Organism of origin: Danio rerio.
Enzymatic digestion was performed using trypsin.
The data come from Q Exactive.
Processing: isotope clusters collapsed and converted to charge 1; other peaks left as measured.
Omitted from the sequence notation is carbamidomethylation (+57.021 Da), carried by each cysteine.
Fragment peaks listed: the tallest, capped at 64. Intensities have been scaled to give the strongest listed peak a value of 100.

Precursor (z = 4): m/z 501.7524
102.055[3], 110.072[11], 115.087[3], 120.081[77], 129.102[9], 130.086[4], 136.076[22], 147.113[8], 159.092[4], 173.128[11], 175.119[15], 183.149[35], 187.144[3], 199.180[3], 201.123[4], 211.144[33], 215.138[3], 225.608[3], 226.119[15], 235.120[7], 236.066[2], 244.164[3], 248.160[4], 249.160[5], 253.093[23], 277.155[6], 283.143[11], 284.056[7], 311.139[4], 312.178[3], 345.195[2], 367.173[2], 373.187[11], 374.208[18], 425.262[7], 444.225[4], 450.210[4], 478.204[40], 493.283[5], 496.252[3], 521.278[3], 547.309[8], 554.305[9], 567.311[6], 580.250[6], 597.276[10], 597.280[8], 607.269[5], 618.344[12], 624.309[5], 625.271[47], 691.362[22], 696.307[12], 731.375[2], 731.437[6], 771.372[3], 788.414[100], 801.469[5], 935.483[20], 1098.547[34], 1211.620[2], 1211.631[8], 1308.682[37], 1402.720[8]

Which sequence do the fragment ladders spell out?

Neutral precursor mass: 2002.980 Da, from m/z 501.7524 at charge 4+.

y-ion series, C-terminus onward, starting at 19.018 (water plus a proton):
y1 175.119: +156.101 = R
y2 312.178: +137.059 = H
y3 425.262: +113.084 = L/I
y4 554.305: +129.043 = E
y5 691.362: +137.057 = H
y6 788.414: +97.052 = P
y7 935.483: +147.069 = F
y8 1098.547: +163.064 = Y
y9 1211.631: +113.084 = L/I
y10 1308.682: +97.051 = P
MH+ minus the last y ion: 695.31 = a stretch that the mass alone does not identify

b series, N-terminal residue first, counted from a proton (1.007):
b2 253.093: +252.086 = a gap, perhaps D + H
b4 478.204: +225.111 = a gap, perhaps P + Q
b5 625.271: +147.067 = F
b6 696.307: +71.036 = A

The steps fix {252.086}{225.111}FAPLYFPHELHR, where a mass stands for residues that they leave open. L = Leu or Ile.

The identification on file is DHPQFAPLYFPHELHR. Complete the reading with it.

252.086 Da is DH, whose residues add up to 252.086.
225.111 Da is PQ, whose residues add up to 225.111.
The peptide's calculated mass is 2002.980 Da.

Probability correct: 99%
Peak labels: 102.055 = immonium E | 110.072 = immonium H | 120.081 = immonium F | 136.076 = immonium Y | 175.119 = y1 | 183.149 = internal PL-CO | 211.144 = internal PL | 226.119 = internal PQ | 235.120 = internal HP | 249.160 = internal LY-CO | 253.093 = b2 | 277.155 = internal LY | 283.143 = internal YF-CO | 311.139 = internal YF | 312.178 = y2 | 373.187 = internal PQF | 374.208 = internal PLY | 425.262 = y3 | 444.225 = internal PQFA | 450.210 = a4 | 478.204 = b4 | 521.278 = internal PLYF | 554.305 = y4 | 597.276 = a5 | 625.271 = b5 | 691.362 = y5 | 696.307 = b6 | 788.414 = y6 | 935.483 = y7 | 1098.547 = y8 | 1211.631 = y9 | 1308.682 = y10